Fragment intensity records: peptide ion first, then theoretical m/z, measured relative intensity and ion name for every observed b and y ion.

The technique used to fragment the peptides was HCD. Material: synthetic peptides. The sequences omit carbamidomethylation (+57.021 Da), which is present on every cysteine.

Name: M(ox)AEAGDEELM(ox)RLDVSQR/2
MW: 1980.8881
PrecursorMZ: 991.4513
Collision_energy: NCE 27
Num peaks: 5
175.119 250 y1
489.278 999 y4
696.351 749 y11(2+)
817.894 375 y14(2+)
1493.625 250 b13

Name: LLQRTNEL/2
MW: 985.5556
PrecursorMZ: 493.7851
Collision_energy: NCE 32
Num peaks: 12
132.102 130 y1
227.175 110 b2
363.716 30 b6(2+)
428.238 50 b7(2+)
437.243 10 y7(2+)
511.335 40 b4
612.383 30 b5
632.336 120 y5
726.426 170 b6
760.395 999 y6
855.468 190 b7
873.479 350 y7

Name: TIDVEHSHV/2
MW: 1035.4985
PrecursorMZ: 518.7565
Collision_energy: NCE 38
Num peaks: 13
118.086 40 y1
215.139 509 b2
255.145 959 y2
304.643 20 y5(2+)
330.166 430 b3
342.177 709 y3
354.177 40 y6(2+)
411.691 100 y7(2+)
468.233 50 y8(2+)
479.236 490 y4
608.279 370 y5
707.347 280 y6
822.374 999 y7

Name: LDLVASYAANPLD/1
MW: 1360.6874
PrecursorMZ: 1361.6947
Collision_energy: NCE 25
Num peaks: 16
342.202 130 b3
344.182 699 y3
441.271 130 b4
458.225 430 y4
512.308 340 b5
599.340 250 b6
600.299 190 y6
762.403 529 b7
763.362 300 y7
833.440 809 b8
850.394 200 y8
904.477 909 b9
921.431 140 y9
1018.520 999 b10
1115.573 150 b11
1228.657 120 b12

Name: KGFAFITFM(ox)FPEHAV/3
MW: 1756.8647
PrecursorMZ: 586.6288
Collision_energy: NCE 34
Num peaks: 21
118.086 140 y1
186.124 30 b2
189.123 130 y2
276.642 200 y5(2+)
326.182 500 y3
333.192 60 b3
350.177 90 y6(2+)
383.218 40 b7(2+)
404.229 130 b4
423.694 40 y7(2+)
455.225 150 y4
551.298 549 b5
552.278 999 y5
664.382 430 b6
699.346 629 y6
765.429 460 b7
846.381 290 y7
912.498 350 b8
993.450 60 y8
1059.533 90 b9
1094.498 40 y9

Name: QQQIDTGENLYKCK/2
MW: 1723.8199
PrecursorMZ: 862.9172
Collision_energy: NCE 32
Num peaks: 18
147.113 62 y1
257.124 493 b2
307.143 999 y2
385.183 284 b3
435.238 592 y3
556.774 49 y9(2+)
598.302 542 y4
614.287 49 y10(2+)
670.829 62 y11(2+)
711.386 173 y5
734.859 49 y12(2+)
825.429 247 y6
954.471 62 y7
1011.493 407 y8
1112.541 518 y9
1227.567 999 y10
1340.651 444 y11
1468.710 247 y12

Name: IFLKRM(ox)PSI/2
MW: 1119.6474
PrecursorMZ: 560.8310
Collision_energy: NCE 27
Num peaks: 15
132.102 20 y1
261.160 509 b2
316.187 100 y3
374.244 40 b3
403.241 20 b6(2+)
430.755 410 y7(2+)
463.222 20 y4
495.284 160 b8(2+)
504.289 999 y8(2+)
619.323 150 y5
658.440 40 b5
747.418 280 y6
805.475 70 b6
860.502 480 y7
1007.571 80 y8

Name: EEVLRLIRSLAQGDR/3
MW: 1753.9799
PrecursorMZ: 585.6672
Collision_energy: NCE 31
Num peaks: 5
175.119 999 y1
546.263 200 y5
564.828 200 y10(2+)
740.430 200 b6
790.941 999 b14(2+)